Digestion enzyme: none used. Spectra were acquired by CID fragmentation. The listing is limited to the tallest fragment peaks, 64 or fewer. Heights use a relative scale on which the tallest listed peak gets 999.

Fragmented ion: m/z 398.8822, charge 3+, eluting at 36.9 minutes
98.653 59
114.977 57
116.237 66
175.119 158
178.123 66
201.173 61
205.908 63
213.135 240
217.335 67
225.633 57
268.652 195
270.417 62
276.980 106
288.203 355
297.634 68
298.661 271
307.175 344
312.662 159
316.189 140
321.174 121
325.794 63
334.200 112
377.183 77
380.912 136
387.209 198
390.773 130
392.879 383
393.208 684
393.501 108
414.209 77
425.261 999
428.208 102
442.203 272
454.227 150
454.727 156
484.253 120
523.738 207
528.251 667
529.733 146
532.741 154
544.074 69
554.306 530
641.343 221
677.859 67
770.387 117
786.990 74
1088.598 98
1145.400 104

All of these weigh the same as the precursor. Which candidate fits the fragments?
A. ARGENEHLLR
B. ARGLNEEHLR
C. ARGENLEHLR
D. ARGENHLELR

Choice C, ARGENLEHLR. b and y ions with a match: 7 for A, 10 for B, 13 for C and 7 for D.

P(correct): 0.99
What each peak is: y3 (425.261), precursor-NH3+++ (393.208), b5 (528.251), y4 (554.306), precursor-H2O+++ (392.879), y2 (288.203), y3++ (213.135), b6 (641.343), y4-H2O++ (268.652), b6-NH3++ (312.662), y1 (175.119), b8++ 13C (454.727), b8++ (454.227), b6++ (321.174), y8++ (484.253), b7 (770.387), y5++ (334.200), b7-NH3++ (377.183), b4 (414.209)